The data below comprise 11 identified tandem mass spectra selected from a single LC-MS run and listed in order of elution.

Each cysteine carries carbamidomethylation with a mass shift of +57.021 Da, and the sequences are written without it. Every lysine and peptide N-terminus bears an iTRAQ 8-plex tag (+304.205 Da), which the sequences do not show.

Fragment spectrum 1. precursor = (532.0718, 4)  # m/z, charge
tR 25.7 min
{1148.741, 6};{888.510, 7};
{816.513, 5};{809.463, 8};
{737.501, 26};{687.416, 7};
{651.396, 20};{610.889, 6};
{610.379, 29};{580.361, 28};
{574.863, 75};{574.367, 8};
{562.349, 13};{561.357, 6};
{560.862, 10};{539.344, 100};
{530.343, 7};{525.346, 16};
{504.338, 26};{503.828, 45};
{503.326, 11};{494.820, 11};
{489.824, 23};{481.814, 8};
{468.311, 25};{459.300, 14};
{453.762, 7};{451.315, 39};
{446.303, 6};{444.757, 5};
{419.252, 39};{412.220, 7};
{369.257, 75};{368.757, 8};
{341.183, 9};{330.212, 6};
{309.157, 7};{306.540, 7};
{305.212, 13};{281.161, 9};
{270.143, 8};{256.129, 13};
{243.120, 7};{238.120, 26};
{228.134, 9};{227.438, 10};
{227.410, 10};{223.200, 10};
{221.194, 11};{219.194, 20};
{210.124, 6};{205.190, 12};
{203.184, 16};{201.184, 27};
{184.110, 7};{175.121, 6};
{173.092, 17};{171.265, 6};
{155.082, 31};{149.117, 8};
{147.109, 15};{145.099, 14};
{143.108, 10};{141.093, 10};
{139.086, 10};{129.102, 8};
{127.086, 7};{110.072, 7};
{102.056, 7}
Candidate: KPTAAAAPGTAEK
Certainty: secure, 99%
Modifications: only the fixed ones
Calculated monoisotopic mass: 2124.2671 Da
Fragment ions:
y(1) +K: 451.315
y(2) +E: 580.361
y(3) +A: 651.396
y(5) +GT: 809.463
y(6)++ +P: 453.762
b(1) +K: 737.501
b(1)++: 369.257
b(3)++ +PT: 468.311
b(4)++ +A: 503.828
b(5)++ +A: 539.344
b(6)++ +A: 574.863
b(7)++ +A: 610.379
b(9)++ +PG: 687.416
y(2)-H2O: 562.349
y(6)-H2O: 888.510
y(6)-H2O++: 444.757
b(3)-H2O++: 459.300
b(4)-H2O++: 494.820
b(5)-H2O++: 530.343
int. PG-CO: 127.086
int. PG: 155.082
int. TA: 173.092
int. PGT-H2O: 238.120
int. PGT: 256.129
int. PTA: 270.143
int. PTAA: 341.183
int. PTAAA: 412.220
imm E: 102.056
whole tag: 305.212

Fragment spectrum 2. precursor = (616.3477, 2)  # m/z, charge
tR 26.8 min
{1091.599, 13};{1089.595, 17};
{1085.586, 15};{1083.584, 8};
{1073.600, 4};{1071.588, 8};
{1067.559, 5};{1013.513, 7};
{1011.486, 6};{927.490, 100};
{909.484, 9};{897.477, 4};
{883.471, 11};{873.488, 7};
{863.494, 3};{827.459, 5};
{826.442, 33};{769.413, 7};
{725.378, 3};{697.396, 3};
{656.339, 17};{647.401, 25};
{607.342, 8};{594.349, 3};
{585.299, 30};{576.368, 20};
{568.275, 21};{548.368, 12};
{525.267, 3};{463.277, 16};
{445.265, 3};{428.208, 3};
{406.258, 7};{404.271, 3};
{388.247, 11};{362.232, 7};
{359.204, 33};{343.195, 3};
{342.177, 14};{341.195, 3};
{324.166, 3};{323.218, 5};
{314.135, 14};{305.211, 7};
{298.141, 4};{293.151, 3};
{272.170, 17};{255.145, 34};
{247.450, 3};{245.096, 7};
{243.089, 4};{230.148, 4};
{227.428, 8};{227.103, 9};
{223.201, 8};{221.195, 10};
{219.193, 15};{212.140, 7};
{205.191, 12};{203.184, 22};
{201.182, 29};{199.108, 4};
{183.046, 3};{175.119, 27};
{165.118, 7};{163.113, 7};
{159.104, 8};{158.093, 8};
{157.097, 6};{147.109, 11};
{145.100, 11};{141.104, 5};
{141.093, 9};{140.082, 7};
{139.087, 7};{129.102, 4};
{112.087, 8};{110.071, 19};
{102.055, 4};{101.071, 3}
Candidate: TGLAPESPR
Certainty: secure, 99%
Modifications: only the fixed ones
Calculated monoisotopic mass: 1230.6875 Da
Fragment ions:
y(1) +R: 175.119
y(2) +P: 272.170
y(3) +S: 359.204
y(5) +PE: 585.299
y(5)++: 293.151
y(6) +A: 656.339
y(7) +L: 769.413
y(8) +G: 826.442
b(1) +T: 406.258
b(2) +G: 463.277
b(3) +L: 576.368
b(4) +A: 647.401
b(6) +PE: 873.488
y(1)-NH3: 158.093
y(2)-NH3: 255.145
y(3)-H2O: 341.195
y(3)-NH3: 342.177
y(5)-NH3: 568.275
b(2)-H2O: 445.265
a(3): 548.368
prec-H2O++: 607.342
int. APE: 298.141
int. PES: 314.135
imm E: 102.055
imm R-NH3: 112.087
whole tag: 305.211

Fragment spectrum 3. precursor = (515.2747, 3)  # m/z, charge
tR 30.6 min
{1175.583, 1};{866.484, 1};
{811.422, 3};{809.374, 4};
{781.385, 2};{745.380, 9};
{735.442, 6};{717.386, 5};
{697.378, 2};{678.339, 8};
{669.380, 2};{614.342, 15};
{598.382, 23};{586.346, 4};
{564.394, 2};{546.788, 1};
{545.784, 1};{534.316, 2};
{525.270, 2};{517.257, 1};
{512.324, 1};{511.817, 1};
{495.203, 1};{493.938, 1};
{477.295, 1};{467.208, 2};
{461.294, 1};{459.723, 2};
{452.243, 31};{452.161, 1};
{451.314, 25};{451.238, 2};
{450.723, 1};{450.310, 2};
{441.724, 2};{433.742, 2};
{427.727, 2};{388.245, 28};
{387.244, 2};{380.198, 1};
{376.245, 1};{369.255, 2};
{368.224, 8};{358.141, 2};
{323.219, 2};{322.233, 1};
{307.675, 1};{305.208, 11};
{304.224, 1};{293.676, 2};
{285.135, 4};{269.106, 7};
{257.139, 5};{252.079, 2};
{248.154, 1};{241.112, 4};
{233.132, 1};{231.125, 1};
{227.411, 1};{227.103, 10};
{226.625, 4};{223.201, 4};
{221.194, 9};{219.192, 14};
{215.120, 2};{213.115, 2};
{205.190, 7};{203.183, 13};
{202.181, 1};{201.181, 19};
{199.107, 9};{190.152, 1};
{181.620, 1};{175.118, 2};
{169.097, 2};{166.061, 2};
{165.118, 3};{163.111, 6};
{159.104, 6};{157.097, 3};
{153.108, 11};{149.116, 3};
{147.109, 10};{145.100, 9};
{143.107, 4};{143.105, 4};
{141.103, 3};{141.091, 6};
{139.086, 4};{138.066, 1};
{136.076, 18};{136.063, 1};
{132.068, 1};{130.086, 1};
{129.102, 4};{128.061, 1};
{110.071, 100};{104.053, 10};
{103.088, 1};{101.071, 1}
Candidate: M(ox)PEMHFK
Certainty: secure, 98%
Modifications: oxidation on M1
Calculated monoisotopic mass: 1542.8148 Da
Fragment ions:
y(1) +K: 451.314
y(2) +F: 598.382
y(3) +H: 735.442
y(3)++: 368.224
y(4) +M: 866.484
y(4)++: 433.742
y(6)++ +PE: 546.788
b(1) +M(ox): 452.243
b(3) +PE: 678.339
b(4) +M: 809.374
b(3)-CH4SO: 614.342
b(4)-CH4SO: 745.380
a(4): 781.385
int. PEM: 358.141
imm M: 104.053
imm H: 110.071
whole tag: 305.208

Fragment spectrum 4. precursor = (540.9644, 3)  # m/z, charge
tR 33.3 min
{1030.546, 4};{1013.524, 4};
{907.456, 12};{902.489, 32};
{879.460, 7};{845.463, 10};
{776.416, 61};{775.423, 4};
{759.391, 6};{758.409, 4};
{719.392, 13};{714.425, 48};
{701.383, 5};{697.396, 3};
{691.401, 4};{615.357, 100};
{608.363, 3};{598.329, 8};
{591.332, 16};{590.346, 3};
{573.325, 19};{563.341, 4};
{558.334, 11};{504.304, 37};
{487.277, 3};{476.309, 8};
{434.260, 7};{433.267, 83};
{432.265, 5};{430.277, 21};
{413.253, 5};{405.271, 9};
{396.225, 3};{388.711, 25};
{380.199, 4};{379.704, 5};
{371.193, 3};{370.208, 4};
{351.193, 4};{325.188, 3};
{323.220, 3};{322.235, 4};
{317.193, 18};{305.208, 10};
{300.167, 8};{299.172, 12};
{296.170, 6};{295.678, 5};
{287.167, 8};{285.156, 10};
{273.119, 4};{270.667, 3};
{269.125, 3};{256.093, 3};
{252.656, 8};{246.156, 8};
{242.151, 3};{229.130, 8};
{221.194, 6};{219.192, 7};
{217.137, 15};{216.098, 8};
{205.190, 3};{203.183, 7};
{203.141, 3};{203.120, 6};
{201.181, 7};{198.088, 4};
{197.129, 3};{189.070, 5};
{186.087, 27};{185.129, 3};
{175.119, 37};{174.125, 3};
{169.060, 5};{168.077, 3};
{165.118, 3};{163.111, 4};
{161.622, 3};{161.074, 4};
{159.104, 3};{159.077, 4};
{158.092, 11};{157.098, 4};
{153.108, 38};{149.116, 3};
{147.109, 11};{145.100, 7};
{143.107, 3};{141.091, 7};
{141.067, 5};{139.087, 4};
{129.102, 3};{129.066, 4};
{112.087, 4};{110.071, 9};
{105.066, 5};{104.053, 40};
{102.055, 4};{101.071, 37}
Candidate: QASQGMVGQLAAR
Certainty: secure, 99%
Modifications: only the fixed ones
Calculated monoisotopic mass: 1619.8720 Da
Fragment ions:
y(1) +R: 175.119
y(2) +A: 246.156
y(3) +A: 317.193
y(4) +L: 430.277
y(5) +Q: 558.334
y(6) +G: 615.357
y(7) +V: 714.425
y(8) +M: 845.463
y(9) +G: 902.489
y(10) +Q: 1030.546
b(1) +Q: 433.267
b(2) +A: 504.304
b(3) +S: 591.332
b(4) +Q: 719.392
b(5) +G: 776.416
b(6) +M: 907.456
y(1)-NH3: 158.092
y(2)-NH3: 229.130
y(3)-NH3: 300.167
y(4)-NH3: 413.253
y(6)-NH3: 598.329
y(7)-NH3: 697.396
y(10)-NH3: 1013.524
b(2)-NH3: 487.277
b(3)-H2O: 573.325
b(4)-H2O: 701.383
b(5)-H2O: 758.409
b(5)-NH3: 759.391
a(1): 405.271
a(2): 476.309
a(3): 563.341
a(4): 691.401
a(6): 879.460
int. VG-CO: 129.102
int. AS-H2O: 141.067
int. VG: 157.098
int. AS: 159.077
int. GM-CO: 161.074
int. LA: 185.129
int. QG: 186.087
int. GM: 189.070
int. SQ-H2O: 198.088
int. SQ: 216.098
int. QL: 242.151
int. SQG: 273.119
int. VGQ: 285.156
int. GQL: 299.172
int. GQLA: 370.208
imm Q: 101.071
imm M: 104.053
imm R-NH3: 112.087

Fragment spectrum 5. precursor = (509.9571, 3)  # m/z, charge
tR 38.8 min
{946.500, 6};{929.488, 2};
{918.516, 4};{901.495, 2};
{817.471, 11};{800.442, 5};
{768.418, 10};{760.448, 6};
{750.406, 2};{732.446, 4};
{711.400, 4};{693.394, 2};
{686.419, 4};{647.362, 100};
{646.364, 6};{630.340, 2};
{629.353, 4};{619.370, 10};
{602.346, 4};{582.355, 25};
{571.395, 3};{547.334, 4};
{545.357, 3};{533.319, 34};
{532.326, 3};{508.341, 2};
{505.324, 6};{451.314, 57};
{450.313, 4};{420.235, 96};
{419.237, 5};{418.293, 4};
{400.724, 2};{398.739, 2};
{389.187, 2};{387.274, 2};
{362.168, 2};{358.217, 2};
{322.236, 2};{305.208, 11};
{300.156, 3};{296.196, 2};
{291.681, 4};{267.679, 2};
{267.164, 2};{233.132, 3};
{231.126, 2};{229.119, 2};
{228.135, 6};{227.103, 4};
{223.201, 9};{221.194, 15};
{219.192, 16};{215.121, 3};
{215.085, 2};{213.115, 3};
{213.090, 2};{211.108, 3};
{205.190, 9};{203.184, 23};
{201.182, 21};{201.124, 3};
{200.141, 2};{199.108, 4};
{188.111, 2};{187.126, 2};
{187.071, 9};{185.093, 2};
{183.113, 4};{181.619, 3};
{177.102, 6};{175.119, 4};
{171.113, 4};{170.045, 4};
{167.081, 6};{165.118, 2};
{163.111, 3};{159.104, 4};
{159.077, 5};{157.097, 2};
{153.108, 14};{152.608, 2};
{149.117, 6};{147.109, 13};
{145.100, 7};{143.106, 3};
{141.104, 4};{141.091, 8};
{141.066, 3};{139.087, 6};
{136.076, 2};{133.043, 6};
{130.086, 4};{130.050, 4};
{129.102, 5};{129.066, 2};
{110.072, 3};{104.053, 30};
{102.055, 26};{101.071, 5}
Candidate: DLNLGEMK
Certainty: secure, 99%
Modifications: only the fixed ones
Calculated monoisotopic mass: 1526.8588 Da
Fragment ions:
y(1) +K: 451.314
y(2) +M: 582.355
y(2)++: 291.681
y(3) +E: 711.400
y(4) +G: 768.418
b(1) +D: 420.235
b(2) +L: 533.319
b(3) +N: 647.362
b(4) +L: 760.448
b(5) +G: 817.471
b(6) +E: 946.500
y(3)-H2O: 693.394
y(4)-H2O: 750.406
b(3)-H2O: 629.353
b(3)-NH3: 630.340
b(5)-NH3: 800.442
b(6)-NH3: 929.488
a(2): 505.324
a(3): 619.370
a(4): 732.446
a(6): 918.516
int. LG: 171.113
int. GE: 187.071
int. LN: 228.135
imm E: 102.055
imm M: 104.053
whole tag: 305.208

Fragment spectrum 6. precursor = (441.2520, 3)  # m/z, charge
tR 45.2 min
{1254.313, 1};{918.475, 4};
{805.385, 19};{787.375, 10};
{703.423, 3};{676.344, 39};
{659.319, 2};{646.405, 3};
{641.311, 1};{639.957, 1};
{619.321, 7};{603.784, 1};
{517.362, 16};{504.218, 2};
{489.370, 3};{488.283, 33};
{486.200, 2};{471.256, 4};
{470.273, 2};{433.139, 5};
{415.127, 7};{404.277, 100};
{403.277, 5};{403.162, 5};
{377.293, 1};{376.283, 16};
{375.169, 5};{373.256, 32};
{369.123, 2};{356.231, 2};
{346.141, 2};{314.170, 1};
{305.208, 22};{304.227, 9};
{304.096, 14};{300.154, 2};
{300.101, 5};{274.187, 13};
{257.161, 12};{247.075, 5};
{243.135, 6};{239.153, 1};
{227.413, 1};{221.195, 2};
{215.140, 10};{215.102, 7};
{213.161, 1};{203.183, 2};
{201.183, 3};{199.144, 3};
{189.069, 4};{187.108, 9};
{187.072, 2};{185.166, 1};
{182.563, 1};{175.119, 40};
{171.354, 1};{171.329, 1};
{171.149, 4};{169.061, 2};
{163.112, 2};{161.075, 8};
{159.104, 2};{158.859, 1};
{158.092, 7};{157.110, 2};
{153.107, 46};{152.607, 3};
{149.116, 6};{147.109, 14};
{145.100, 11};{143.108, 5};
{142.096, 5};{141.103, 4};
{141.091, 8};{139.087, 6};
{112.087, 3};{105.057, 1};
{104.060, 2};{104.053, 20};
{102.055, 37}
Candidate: VLEGMDVVR
Certainty: secure, 99%
Modifications: only the fixed ones
Calculated monoisotopic mass: 1320.7378 Da
Fragment ions:
y(1) +R: 175.119
y(2) +V: 274.187
y(3) +V: 373.256
y(4) +D: 488.283
y(5) +M: 619.321
y(6) +G: 676.344
y(7) +E: 805.385
y(8) +L: 918.475
b(1) +V: 404.277
b(2) +L: 517.362
b(3) +E: 646.405
b(4) +G: 703.423
y(1)-H2O: 157.110
y(1)-NH3: 158.092
y(2)-NH3: 257.161
y(3)-NH3: 356.231
y(4)-H2O: 470.273
y(4)-NH3: 471.256
y(6)-NH3: 659.319
y(7)-H2O: 787.375
a(1): 376.283
a(2): 489.370
int. GM-CO: 161.075
int. EG-H2O: 169.061
int. VV-CO: 171.149
int. EG: 187.072
int. DV-CO: 187.108
int. GM: 189.069
int. VV: 199.144
int. DV: 215.102
int. LE-CO: 215.140
int. LE: 243.135
int. MD: 247.075
int. LEG: 300.154
int. GMD: 304.096
int. DVV: 314.170
int. MDV: 346.141
int. GMDV: 403.162
int. EGMD: 433.139
imm E: 102.055
imm M: 104.053
imm R-NH3: 112.087
imm M M+1: 105.057

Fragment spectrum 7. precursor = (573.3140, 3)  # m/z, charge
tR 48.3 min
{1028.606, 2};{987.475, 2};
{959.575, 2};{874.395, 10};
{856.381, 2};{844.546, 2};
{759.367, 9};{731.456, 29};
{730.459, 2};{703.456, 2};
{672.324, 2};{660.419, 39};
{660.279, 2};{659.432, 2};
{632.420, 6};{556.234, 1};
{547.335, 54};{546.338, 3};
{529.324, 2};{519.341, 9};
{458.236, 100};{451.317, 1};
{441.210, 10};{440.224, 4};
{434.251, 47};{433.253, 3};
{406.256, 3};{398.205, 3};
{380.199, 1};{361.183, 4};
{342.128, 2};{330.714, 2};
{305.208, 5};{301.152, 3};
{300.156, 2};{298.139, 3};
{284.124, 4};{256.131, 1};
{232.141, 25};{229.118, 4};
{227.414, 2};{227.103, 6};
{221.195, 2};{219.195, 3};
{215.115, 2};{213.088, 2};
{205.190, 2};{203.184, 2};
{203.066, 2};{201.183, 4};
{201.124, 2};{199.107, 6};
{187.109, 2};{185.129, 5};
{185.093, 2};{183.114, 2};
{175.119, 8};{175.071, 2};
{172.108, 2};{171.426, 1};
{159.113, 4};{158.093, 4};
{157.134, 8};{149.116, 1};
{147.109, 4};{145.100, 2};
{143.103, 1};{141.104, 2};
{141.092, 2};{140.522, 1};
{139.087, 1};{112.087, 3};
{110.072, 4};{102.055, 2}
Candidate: ELLALDSVDPEGR
Certainty: secure, 99%
Modifications: only the fixed ones
Calculated monoisotopic mass: 1716.9201 Da
Fragment ions:
y(1) +R: 175.119
y(2) +G: 232.141
y(3) +E: 361.183
y(4) +P: 458.236
y(6) +VD: 672.324
y(7) +S: 759.367
y(8) +D: 874.395
y(9) +L: 987.475
b(1) +E: 434.251
b(2) +L: 547.335
b(3) +L: 660.419
b(4) +A: 731.456
b(5) +L: 844.546
b(6) +D: 959.575
y(1)-NH3: 158.093
y(2)-NH3: 215.115
y(4)-H2O: 440.224
y(4)-NH3: 441.210
y(5)-NH3: 556.234
y(8)-H2O: 856.381
b(2)-H2O: 529.324
b(7)-H2O: 1028.606
a(1): 406.256
a(2): 519.341
a(3): 632.420
int. LA-CO: 157.134
int. SV-CO: 159.113
int. DS-CO: 175.071
int. DP-CO: 185.093
int. LA: 185.129
int. SV: 187.109
int. PE-CO: 199.107
int. LD-CO: 201.124
int. DS: 203.066
int. DP: 213.088
int. PE: 227.103
int. LD: 229.118
int. PEG: 284.124
int. ALD: 300.156
int. DPE: 342.128
imm E: 102.055
imm R-NH3: 112.087

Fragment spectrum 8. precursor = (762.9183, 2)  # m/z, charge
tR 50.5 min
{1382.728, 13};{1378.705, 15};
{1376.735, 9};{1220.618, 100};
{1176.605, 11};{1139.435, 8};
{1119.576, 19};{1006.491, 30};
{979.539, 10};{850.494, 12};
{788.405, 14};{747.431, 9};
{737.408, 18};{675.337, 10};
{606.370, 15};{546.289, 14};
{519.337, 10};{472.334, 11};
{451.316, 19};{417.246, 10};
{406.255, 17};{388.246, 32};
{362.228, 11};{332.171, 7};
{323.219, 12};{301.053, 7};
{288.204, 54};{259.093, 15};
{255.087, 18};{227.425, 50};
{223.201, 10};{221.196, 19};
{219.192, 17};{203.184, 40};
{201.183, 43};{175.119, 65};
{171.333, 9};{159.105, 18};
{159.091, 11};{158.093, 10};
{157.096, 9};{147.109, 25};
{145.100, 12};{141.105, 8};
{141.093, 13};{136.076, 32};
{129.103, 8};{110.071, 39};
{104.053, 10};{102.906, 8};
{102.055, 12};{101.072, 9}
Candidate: TLSMIEEEIR
Certainty: secure, 99%
Modifications: only the fixed ones
Calculated monoisotopic mass: 1523.8172 Da
Fragment ions:
y(1) +R: 175.119
y(2) +I: 288.204
y(3) +E: 417.246
y(4) +E: 546.289
y(5) +E: 675.337
y(6) +I: 788.405
y(8) +SM: 1006.491
y(9) +L: 1119.576
b(1) +T: 406.255
b(2) +L: 519.337
b(3) +S: 606.370
b(4) +M: 737.408
b(5) +I: 850.494
b(6) +E: 979.539
y(1)-NH3: 158.093
imm E: 102.055
imm M: 104.053

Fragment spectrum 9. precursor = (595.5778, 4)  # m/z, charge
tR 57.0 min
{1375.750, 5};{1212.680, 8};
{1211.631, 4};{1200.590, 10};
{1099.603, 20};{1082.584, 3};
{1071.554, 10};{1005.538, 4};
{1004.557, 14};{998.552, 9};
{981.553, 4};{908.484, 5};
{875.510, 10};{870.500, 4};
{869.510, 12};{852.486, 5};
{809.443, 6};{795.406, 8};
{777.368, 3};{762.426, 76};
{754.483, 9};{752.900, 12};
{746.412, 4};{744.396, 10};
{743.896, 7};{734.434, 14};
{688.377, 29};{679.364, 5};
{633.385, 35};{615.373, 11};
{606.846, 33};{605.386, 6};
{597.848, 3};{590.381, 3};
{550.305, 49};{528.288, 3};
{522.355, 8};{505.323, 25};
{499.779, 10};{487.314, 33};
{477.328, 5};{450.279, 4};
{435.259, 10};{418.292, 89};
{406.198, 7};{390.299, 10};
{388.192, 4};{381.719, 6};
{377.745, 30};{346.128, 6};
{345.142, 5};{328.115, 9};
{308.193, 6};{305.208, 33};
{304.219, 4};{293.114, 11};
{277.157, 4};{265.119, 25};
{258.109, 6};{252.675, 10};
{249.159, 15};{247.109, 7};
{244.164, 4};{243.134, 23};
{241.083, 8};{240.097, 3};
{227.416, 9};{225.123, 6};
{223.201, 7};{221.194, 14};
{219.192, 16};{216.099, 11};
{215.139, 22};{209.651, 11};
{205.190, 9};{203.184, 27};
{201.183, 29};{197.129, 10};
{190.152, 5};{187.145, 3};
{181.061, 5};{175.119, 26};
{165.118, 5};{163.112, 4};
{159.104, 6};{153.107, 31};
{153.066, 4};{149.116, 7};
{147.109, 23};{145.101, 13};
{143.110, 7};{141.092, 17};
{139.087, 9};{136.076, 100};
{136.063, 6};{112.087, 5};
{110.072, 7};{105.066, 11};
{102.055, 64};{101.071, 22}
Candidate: LSQELEYLTEDFKR
Certainty: secure, 99%
Modifications: only the fixed ones
Calculated monoisotopic mass: 2378.2943 Da
Fragment ions:
y(1) +R: 175.119
y(3) +FK: 754.483
y(3)++: 377.745
y(4) +D: 869.510
y(4)++: 435.259
y(5) +E: 998.552
y(5)++: 499.779
y(6) +T: 1099.603
y(6)++: 550.305
y(7) +L: 1212.680
y(7)++: 606.846
y(8) +Y: 1375.750
y(8)++: 688.377
y(9)++ +E: 752.900
y(10)++ +L: 809.443
b(1) +L: 418.292
b(2) +S: 505.323
b(3) +Q: 633.385
b(4) +E: 762.426
b(5) +L: 875.510
b(6) +E: 1004.557
y(2)-NH3: 590.381
y(4)-NH3: 852.486
y(6)-NH3: 1082.584
y(7)-H2O++: 597.848
y(8)-H2O++: 679.364
y(9)-H2O++: 743.896
y(9)-NH3++: 744.396
b(2)-H2O: 487.314
b(3)-H2O: 615.373
a(1): 390.299
a(2): 477.328
a(3): 605.386
a(4): 734.434
int. LT-CO: 187.145
int. LT-H2O: 197.129
int. LT: 215.139
int. SQ: 216.099
int. EL-H2O: 225.123
int. QE-H2O: 240.097
int. EL: 243.134
int. QE: 258.109
int. EY-CO: 265.119
int. EY: 293.114
int. SQE: 345.142
int. LEY: 406.198
imm Q: 101.071
imm E: 102.055
imm R-NH3: 112.087
imm Y: 136.076

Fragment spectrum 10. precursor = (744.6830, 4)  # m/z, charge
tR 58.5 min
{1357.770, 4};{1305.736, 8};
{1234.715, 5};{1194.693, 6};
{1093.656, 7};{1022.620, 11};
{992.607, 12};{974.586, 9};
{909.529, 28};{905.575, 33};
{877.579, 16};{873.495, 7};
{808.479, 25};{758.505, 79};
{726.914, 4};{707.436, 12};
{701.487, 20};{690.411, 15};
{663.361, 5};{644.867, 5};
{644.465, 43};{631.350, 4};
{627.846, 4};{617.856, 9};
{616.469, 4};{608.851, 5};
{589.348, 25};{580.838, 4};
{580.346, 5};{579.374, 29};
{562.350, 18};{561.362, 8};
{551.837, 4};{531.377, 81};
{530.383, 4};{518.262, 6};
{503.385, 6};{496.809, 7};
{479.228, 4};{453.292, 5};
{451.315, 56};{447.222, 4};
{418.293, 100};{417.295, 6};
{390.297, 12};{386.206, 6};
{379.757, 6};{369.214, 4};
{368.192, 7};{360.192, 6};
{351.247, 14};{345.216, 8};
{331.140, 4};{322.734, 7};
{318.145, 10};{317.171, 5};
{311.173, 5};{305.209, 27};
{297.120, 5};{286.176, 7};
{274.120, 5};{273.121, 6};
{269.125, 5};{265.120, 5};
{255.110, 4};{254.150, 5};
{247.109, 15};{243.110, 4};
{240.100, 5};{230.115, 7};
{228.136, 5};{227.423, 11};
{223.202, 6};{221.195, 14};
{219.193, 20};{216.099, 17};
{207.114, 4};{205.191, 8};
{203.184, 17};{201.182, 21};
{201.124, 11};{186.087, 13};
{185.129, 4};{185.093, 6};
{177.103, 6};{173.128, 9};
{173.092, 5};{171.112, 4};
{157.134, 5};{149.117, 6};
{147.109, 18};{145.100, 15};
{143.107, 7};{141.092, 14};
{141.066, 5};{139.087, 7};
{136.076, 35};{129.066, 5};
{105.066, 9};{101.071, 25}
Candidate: IILGGFSQGGALSLYTALTTQQK
Certainty: secure, 99%
Modifications: only the fixed ones
Calculated monoisotopic mass: 2974.6953 Da
Fragment ions:
y(1) +K: 451.315
y(2) +Q: 579.374
y(3) +Q: 707.436
y(4) +T: 808.479
y(5) +T: 909.529
y(6) +L: 1022.620
y(7) +A: 1093.656
y(8) +T: 1194.693
y(9) +Y: 1357.770
b(1) +I: 418.293
b(2) +I: 531.377
b(3) +L: 644.465
b(4) +G: 701.487
b(5) +G: 758.505
b(6) +F: 905.575
b(7) +S: 992.607
b(10) +QGG: 1234.715
b(11) +A: 1305.736
y(2)-H2O: 561.362
y(2)-NH3: 562.350
y(3)-NH3: 690.411
y(8)-NH3++: 589.348
y(10)-H2O++: 726.914
b(7)-H2O: 974.586
a(1): 390.297
a(2): 503.385
a(3): 616.469
a(6): 877.579
int. GA: 129.066
int. AL-CO: 157.134
int. LG: 171.112
int. TA: 173.092
int. LS-CO: 173.128
int. AL: 185.129
int. QG: 186.087
int. LS: 201.124
int. SQ: 216.099
int. LGG: 228.136
int. TQ: 230.115
int. QGG: 243.110
int. YT-H2O: 247.109
int. SQG-H2O: 255.110
int. YT: 265.120
int. SQG: 273.121
int. TAL: 286.176
imm Q: 101.071
imm Y: 136.076

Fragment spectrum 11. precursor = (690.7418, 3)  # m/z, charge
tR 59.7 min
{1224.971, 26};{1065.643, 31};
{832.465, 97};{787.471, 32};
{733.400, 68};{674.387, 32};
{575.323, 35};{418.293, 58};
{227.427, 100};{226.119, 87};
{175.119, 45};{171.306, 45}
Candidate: IEEGVPQLLIVLTADR
Certainty: probable, 90%
Modifications: only the fixed ones
Calculated monoisotopic mass: 2069.2039 Da
Fragment ions:
y(1) +R: 175.119
y(5): 575.323
y(6) +V: 674.387
y(7) +I: 787.471
b(1) +I: 418.293
b(4) +EEG: 733.400
b(5) +V: 832.465
int. PQ: 226.119

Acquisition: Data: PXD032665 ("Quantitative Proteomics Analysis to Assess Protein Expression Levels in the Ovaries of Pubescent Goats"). The sample is from Capra hircus. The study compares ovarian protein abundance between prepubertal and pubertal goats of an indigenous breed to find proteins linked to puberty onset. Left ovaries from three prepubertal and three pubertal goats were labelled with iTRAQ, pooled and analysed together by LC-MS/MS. Experimental condition: strain: Anhui white goat; material: ovary; itraq mix: prepubertal and pubertal ovaries. The digestion used trypsin. Measured on Q Exactive HF.